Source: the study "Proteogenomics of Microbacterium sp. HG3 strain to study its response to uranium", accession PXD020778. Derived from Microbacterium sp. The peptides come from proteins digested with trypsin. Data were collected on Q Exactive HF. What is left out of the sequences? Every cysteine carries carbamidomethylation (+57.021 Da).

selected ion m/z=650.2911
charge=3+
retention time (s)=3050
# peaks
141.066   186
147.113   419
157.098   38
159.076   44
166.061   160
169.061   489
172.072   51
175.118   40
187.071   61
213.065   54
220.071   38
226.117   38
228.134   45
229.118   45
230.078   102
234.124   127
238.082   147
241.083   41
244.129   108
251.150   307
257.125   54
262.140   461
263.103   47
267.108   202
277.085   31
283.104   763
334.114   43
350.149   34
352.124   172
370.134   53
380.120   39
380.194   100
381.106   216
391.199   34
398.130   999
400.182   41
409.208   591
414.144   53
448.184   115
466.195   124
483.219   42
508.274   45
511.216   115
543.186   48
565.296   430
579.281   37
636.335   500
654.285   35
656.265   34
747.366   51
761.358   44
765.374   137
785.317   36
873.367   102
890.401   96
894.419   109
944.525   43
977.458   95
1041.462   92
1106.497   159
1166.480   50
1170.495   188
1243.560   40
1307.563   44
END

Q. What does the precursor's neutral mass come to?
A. Neutral mass = 3 × (m/z − 1.00728) = 1947.851 Da.

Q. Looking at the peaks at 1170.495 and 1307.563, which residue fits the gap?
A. The gap comes to 137.068. The residue that fits is histidine (H), residue mass 137.059.

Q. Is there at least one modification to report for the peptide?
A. Yes. Modification list: oxidation on M9.

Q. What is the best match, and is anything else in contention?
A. EGNDLIHEM[+15.9949]EEAGVFDK
ID confidence: confident
Not ruled out: none found

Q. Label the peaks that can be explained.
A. 147.11 y1, 157.10 int. GV, 159.08 a2, 169.06 b2-18, 172.07 int. GN, 187.07 b2, 228.13 int. AGV, 229.12 int. DL, 230.08 int. ND, 244.13 y2-18, 251.15 int. IH, 262.14 y2, 263.10 int. FD, 267.11 int. HE, 277.09 int. EM[+15.9949], 283.10 b3-18, 380.19 int. IHE, 391.20 y3-18, 398.13 b4-18, 400.18 int. GNDL, 409.21 y3, 414.14 int. HEM[+15.9949], 508.27 y4, 511.22 b5-18, 543.19 int. HEM[+15.9949]E, 565.30 y5, 636.34 y6, 654.29 y11^2+, 747.37 y7-18, 761.36 b7-18, 765.37 y7, 890.40 b8-18, 894.42 y8, 977.46 y9-64, 1041.46 y9, 1106.50 y10-64, 1166.48 b10-18, 1170.50 y10, 1243.56 y11-64, 1307.56 y11

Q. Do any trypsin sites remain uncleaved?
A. No missed cleavages.